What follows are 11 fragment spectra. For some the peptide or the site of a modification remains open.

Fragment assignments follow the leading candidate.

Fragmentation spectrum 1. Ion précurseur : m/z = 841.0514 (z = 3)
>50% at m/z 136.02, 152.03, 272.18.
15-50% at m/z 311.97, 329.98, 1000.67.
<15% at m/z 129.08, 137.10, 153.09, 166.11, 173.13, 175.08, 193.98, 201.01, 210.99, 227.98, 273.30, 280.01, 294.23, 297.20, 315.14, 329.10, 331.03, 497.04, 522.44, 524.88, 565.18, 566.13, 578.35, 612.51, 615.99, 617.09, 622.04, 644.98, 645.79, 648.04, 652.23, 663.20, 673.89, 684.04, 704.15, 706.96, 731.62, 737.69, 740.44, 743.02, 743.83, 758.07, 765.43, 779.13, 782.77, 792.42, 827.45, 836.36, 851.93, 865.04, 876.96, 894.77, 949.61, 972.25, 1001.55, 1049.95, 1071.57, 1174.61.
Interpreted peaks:
m/z 175.08: y(1)
m/z 210.99: b(2)-NH3
m/z 227.98: b(2)
m/z 272.18: y(2)
m/z 297.20: b(3)-H2O
m/z 315.14: b(3)
m/z 663.20: y(5)
m/z 765.43: y(19)^3
m/z 1071.57: b(10)
Candidates:
#1 VQSLEGEKLSPKS[+79.9663]DIS[+79.9663]PLT[+79.9663]PR (confidence 0.35)
#2 VQSLEGEKLS[+79.9663]PKS[+79.9663]DISPLT[+79.9663]PR (confidence 0.35)
#3 VQSLEGEKLS[+79.9663]PKSDIS[+79.9663]PLT[+79.9663]PR (confidence 0.10)

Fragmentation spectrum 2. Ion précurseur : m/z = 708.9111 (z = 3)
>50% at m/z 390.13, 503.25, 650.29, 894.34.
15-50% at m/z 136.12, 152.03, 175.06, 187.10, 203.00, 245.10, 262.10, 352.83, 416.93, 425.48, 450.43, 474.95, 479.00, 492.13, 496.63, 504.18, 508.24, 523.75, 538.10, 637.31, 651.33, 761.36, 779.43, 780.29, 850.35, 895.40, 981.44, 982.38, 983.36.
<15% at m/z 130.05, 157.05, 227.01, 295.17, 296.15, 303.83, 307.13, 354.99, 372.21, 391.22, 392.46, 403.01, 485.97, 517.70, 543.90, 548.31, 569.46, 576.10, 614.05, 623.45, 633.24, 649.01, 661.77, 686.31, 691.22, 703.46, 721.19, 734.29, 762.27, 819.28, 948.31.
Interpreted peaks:
m/z 157.05: y(1)-H2O
m/z 175.06: y(1)
m/z 245.10: y(2)-NH3
m/z 262.10: y(2)
m/z 390.13: y(3)
m/z 391.22: y(3) isotope
m/z 503.25: y(4)
m/z 504.18: y(4) isotope
m/z 508.24: b(9)^2
m/z 523.75: b(10)-H3PO4^2
m/z 650.29: y(5)
m/z 651.33: y(5) isotope
m/z 734.29: b(6)
m/z 779.43: y(6)
m/z 780.29: y(6) isotope
m/z 819.28: b(15)-H3PO4^2
m/z 894.34: y(7)
m/z 895.40: y(7) isotope
m/z 981.44: y(8)
m/z 982.38: y(8) isotope
Candidates:
#1 VNS[+79.9663]S[+79.9663]GES[+79.9663]GGESDEFLQSR (confidence 0.75)
#2 VNS[+79.9663]S[+79.9663]GESGGES[+79.9663]DEFLQSR (confidence 0.10)
#3 VNS[+79.9663]SGES[+79.9663]GGES[+79.9663]DEFLQSR (confidence 0.05)
#4 VNSS[+79.9663]GES[+79.9663]GGES[+79.9663]DEFLQSR (confidence 0.05)

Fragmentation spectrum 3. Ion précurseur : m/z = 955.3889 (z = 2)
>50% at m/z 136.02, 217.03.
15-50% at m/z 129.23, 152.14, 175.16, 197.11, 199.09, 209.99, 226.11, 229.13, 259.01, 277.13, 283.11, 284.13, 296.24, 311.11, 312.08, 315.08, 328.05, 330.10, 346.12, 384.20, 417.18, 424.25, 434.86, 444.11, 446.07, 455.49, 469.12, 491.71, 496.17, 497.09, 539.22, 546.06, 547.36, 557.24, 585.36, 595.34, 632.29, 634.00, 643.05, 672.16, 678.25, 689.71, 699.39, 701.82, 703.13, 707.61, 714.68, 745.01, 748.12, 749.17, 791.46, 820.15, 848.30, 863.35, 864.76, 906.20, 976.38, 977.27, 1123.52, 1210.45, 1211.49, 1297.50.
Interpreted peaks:
m/z 175.16: y(1)
m/z 199.09: b(2)-H2O
m/z 217.03: b(2)
m/z 417.18: y(3)
m/z 444.11: b(5)-H3PO4
m/z 672.16: a(7)
m/z 748.12: y(6)
m/z 749.17: y(6) isotope
m/z 863.35: y(7)
m/z 976.38: y(8)
m/z 977.27: y(8) isotope
m/z 1123.52: y(9)
m/z 1210.45: y(10)
m/z 1211.49: y(10) isotope
m/z 1297.50: y(11)
Candidates:
#1 TDAS[+79.9663]SASSFLDSDELER (confidence 0.50)
#2 TDASS[+79.9663]ASSFLDSDELER (confidence 0.40)

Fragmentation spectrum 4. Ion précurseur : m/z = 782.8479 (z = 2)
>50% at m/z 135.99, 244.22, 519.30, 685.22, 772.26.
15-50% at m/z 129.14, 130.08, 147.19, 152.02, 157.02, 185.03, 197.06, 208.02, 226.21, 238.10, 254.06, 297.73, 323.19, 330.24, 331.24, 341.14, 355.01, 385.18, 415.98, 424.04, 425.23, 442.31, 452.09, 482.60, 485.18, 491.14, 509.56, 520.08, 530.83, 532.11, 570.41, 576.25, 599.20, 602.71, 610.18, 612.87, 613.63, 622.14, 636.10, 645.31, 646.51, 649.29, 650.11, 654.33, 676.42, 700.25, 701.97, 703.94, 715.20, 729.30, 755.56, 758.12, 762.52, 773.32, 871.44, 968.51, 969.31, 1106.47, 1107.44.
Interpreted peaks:
m/z 129.14: y(1)-H2O
m/z 147.19: y(1)
m/z 226.21: y(2)-H2O
m/z 238.10: b(3)-H2O
m/z 244.22: y(2)
m/z 331.24: y(3)
m/z 519.30: y(10)-H3PO4^2
m/z 685.22: y(6)
m/z 703.94: y(13)^2
m/z 772.26: y(7)
m/z 773.32: y(7) isotope
m/z 871.44: y(8)
m/z 968.51: y(9)
m/z 969.31: y(9) isotope
Candidates:
#1 GTPSSS[+79.9663]PVSPQESPK (confidence 0.75)
#2 GTPS[+79.9663]SSPVSPQESPK (confidence 0.10)
#3 GTPSS[+79.9663]SPVSPQESPK (confidence 0.05)
#4 GT[+79.9663]PSSSPVSPQESPK (confidence 0.05)

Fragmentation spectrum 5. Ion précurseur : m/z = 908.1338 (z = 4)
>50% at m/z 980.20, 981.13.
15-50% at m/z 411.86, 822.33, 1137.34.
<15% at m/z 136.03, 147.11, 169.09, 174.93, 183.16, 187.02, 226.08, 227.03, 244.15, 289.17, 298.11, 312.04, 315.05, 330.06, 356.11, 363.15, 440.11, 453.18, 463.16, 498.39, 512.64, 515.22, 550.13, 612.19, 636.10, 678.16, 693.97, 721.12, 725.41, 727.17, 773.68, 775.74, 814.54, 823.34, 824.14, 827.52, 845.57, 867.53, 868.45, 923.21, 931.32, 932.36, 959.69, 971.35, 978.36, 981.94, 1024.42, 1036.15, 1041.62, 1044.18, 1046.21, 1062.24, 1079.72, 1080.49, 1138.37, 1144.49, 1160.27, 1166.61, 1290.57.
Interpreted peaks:
m/z 289.17: y(2)
m/z 363.15: y(6)^2
m/z 411.86: y(7)^2
m/z 515.22: y(4)
m/z 550.13: b(5)-H3PO4
m/z 725.41: y(6)
m/z 773.68: y(13)^2
m/z 822.33: y(7)
m/z 823.34: y(7) isotope
m/z 867.53: y(15)^2
m/z 980.20: y(17)^2
m/z 1044.18: y(18)^2
m/z 1046.21: b(9)-H3PO4
m/z 1079.72: y(19)^2
m/z 1137.34: y(20)^2
m/z 1160.27: b(10)-H3PO4
m/z 1290.57: y(11)
Candidates:
#1 S[+79.9663]PSS[+79.9663]ES[+79.9663]EAENVDAQPQSTVRPEEIPPIPENR (confidence 0.45)
#2 S[+79.9663]PS[+79.9663]SES[+79.9663]EAENVDAQPQSTVRPEEIPPIPENR (confidence 0.35)
#3 S[+79.9663]PS[+79.9663]S[+79.9663]ESEAENVDAQPQSTVRPEEIPPIPENR (confidence 0.10)
#4 SPS[+79.9663]S[+79.9663]ES[+79.9663]EAENVDAQPQSTVRPEEIPPIPENR (confidence 0.10)

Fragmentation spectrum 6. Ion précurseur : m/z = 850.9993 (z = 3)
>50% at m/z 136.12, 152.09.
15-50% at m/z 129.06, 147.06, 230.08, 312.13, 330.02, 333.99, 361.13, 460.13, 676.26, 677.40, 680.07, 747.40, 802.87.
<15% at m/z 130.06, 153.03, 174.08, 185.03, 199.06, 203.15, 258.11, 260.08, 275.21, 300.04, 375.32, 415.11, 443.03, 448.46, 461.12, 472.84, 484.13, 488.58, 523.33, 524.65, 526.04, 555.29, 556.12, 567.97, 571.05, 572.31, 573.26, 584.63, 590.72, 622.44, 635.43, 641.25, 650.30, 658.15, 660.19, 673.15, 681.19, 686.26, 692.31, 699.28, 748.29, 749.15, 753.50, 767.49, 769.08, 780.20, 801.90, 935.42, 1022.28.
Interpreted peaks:
m/z 147.06: y(1)
m/z 230.08: b(2)
m/z 258.11: y(2)-NH3
m/z 275.21: y(2)
m/z 361.13: b(3)
m/z 460.13: b(4)
m/z 555.29: b(5)-H2O
m/z 676.26: y(6)
m/z 686.26: b(6)
m/z 747.40: y(7)
m/z 748.29: y(7) isotope
m/z 935.42: y(9)
m/z 1022.28: y(10)
Candidates:
#1 DNMVLIDS[+79.9663]DDESDSGMASQADQK (confidence 0.50)
#2 DNMVLIDSDDES[+79.9663]DSGMASQADQK (confidence 0.35)
#3 DNMVLIDSDDESDS[+79.9663]GMASQADQK (confidence 0.15)

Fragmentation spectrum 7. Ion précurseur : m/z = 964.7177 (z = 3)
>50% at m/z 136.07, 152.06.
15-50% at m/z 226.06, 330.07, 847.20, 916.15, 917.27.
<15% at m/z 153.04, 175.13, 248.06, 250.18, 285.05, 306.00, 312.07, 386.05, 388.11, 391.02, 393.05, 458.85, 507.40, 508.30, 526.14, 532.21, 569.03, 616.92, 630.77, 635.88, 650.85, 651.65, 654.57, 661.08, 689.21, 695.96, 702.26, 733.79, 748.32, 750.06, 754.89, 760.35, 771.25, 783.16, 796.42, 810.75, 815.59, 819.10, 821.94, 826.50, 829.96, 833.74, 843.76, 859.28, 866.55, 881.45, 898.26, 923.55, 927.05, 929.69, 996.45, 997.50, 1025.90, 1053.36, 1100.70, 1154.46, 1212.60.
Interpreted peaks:
m/z 136.07: Imm-Y
m/z 175.13: y(1)
m/z 391.02: y(3)
m/z 458.85: y(8)-H3PO4^2
m/z 689.21: b(6)
m/z 733.79: b(14)-H3PO4^2
m/z 748.32: a(7)
m/z 996.45: b(9)
m/z 997.50: b(9) isotope
m/z 1154.46: b(11)
Candidates:
#1 RGPNYTSGYGTNS[+79.9663]ELSNPS[+79.9663]ETESER (confidence 0.40)
#2 RGPNYTSGYGTNS[+79.9663]ELSNPSET[+79.9663]ESER (confidence 0.15)
#3 RGPNYTSGYGTNSELS[+79.9663]NPS[+79.9663]ETESER (confidence 0.10)
#4 RGPNYTSGYGT[+79.9663]NSELSNPS[+79.9663]ETESER (confidence 0.10)

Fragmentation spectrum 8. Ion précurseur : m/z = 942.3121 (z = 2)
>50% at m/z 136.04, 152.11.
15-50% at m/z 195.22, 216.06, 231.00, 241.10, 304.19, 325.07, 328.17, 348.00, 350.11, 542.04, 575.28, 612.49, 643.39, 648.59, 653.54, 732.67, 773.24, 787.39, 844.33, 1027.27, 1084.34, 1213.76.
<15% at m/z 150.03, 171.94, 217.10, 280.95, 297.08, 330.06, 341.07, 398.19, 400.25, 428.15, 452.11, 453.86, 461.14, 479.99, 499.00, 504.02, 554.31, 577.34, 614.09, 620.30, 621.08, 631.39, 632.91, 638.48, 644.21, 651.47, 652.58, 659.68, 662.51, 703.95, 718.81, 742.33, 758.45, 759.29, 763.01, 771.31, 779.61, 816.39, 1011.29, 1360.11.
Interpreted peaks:
m/z 231.00: a(2)
m/z 241.10: b(2)-H2O
m/z 304.19: y(2)
m/z 328.17: b(3)-H2O
m/z 504.02: y(4)
m/z 575.28: y(5)
m/z 612.49: y(10)^2
m/z 742.33: y(6)
m/z 773.24: y(7)-H3PO4
m/z 844.33: b(8)-H3PO4 or y(8)-H3PO4
m/z 1011.29: y(9)-H3PO4
Candidates:
#1 EESEEGNS[+79.9663]AES[+79.9663]AAEER (confidence 0.80)
#2 EES[+79.9663]EEGNSAES[+79.9663]AAEER (confidence 0.20)

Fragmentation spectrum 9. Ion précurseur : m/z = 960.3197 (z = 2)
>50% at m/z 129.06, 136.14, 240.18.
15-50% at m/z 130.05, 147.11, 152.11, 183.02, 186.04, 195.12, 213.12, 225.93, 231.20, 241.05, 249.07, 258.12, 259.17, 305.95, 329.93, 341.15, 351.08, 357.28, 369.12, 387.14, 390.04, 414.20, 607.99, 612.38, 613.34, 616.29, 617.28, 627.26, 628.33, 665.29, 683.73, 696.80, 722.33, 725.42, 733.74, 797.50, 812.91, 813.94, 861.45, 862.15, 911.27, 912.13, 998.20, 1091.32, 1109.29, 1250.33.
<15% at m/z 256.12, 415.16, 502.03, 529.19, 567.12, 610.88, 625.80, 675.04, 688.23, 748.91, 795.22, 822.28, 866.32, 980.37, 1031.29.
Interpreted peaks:
m/z 129.06: y(1)-H2O
m/z 147.11: y(1)
m/z 231.20: a(2)
m/z 357.28: y(3)
m/z 414.20: y(4)
m/z 612.38: y(6)-H3PO4
m/z 627.26: b(5)-H2O
m/z 628.33: b(5)-NH3
m/z 795.22: b(6)-NH3
Candidates:
#1 EEEKES[+79.9663]DS[+79.9663]DS[+79.9663]EGPIK as its M+1 isotope (confidence 0.98)

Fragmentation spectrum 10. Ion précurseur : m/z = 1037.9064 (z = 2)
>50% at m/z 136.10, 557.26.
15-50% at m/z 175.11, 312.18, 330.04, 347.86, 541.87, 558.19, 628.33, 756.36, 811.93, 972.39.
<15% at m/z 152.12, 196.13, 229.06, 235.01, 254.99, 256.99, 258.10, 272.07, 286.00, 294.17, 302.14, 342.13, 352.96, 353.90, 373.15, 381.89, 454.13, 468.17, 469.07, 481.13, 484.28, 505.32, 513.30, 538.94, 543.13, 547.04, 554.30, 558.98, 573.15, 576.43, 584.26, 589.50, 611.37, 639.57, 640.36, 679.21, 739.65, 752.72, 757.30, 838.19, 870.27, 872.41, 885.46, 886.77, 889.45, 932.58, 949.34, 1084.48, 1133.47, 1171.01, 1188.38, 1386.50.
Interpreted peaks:
m/z 175.11: y(1)
m/z 272.07: y(2)
m/z 302.14: b(3)
m/z 373.15: y(3)
m/z 557.26: y(5)
m/z 558.19: y(5) isotope
m/z 573.15: b(6)-H3PO4
m/z 584.26: b(5)
m/z 628.33: y(6)
m/z 756.36: y(8)
m/z 757.30: y(8) isotope
m/z 838.19: y(17)-H3PO4^2
m/z 870.27: b(8)-NH3
m/z 885.46: y(9)
m/z 972.39: y(10)
m/z 1084.48: y(11)-NH3
m/z 1188.38: y(12)
Candidates:
#1 SDVDS[+79.9663]SSESESEGAAPSTPR (confidence 0.45)
#2 SDVDSSS[+79.9663]ESESEGAAPSTPR (confidence 0.25)
#3 SDVDSS[+79.9663]SESESEGAAPSTPR (confidence 0.15)
#4 S[+79.9663]DVDSSSESESEGAAPSTPR (confidence 0.10)

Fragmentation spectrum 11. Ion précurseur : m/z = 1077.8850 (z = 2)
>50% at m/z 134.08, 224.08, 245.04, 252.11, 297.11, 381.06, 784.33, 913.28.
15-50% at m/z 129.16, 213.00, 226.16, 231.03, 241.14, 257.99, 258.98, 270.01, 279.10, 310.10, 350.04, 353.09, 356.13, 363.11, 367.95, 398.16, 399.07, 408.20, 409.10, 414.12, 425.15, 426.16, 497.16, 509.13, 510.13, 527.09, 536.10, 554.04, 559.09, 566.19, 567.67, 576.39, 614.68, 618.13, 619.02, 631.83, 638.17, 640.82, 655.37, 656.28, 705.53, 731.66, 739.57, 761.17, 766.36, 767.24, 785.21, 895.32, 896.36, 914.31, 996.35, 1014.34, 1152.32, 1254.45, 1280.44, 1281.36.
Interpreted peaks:
m/z 134.08: y(1)
m/z 226.16: b(2)
m/z 279.10: b(3)-H2O
m/z 297.11: b(3)
m/z 408.20: b(4)-NH3
m/z 425.15: b(4)
m/z 536.10: b(5)-H2O
m/z 638.17: b(6)-NH3
m/z 655.37: b(6)
m/z 766.36: b(7)-H2O
m/z 784.33: b(7)
m/z 785.21: b(7) isotope
m/z 895.32: b(8)-H2O
m/z 913.28: b(8)
m/z 914.31: b(8) isotope
m/z 996.35: b(9)-H2O
m/z 1014.34: b(9)
Candidates:
#1 KPAQETEETS[+79.9663]SQES[+79.9663]AEED (confidence 0.55)
#2 KPAQETEETSS[+79.9663]QES[+79.9663]AEED (confidence 0.30)
#3 KPAQETEETS[+79.9663]S[+79.9663]QESAEED (confidence 0.05)
#4 KPAQETEET[+79.9663]SSQES[+79.9663]AEED (confidence 0.05)

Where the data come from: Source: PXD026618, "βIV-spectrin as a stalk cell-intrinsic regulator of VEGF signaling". Origin (species): Mus musculus. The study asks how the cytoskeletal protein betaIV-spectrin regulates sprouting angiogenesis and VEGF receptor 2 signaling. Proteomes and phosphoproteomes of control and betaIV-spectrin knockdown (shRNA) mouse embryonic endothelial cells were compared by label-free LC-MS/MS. Spectrometer: Orbitrap Fusion Lumos. Fragments were measured at unit resolution, so match them within 0.5 m/z.